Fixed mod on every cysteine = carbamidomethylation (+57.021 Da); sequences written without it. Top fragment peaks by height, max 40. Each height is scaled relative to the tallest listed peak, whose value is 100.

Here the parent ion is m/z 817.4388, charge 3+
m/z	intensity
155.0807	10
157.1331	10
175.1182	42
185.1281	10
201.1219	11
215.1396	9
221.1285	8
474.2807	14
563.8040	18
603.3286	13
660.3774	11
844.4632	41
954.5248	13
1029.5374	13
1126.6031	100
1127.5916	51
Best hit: IASLEALQQAALDPGQGALEWLR (0.90)
PTMs: none
Chemical formula: C109H176N30O34
Mass error: -0.8 ppm
Intensity explained: 79%
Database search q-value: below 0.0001
Protein's organism: Pseudomonas aeruginosa
Precursor neutral mass: 2449.295 Da
Residues the ladder does not order: I1-A2, S3-Q9, A10-D13, G15-Q16, G17-L19, W21-L22
Ions assigned: internal PG (155.08) | a2 (157.13) | y1 (175.12) | b2 (185.13) | internal SL (201.12) | y3 (474.28) | y10(2+) (563.80) | y4 (603.33) | y7 (844.46) | b9 (954.52) | y9 (1029.54) | y10 (1126.60)

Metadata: organism=Pseudomonas aeruginosa PAO1. Sample details: material: cells; medium: M9 minimal medium; time: 16 h (mid-log phase). Digested with trypsin. The peptides were measured on Q Exactive.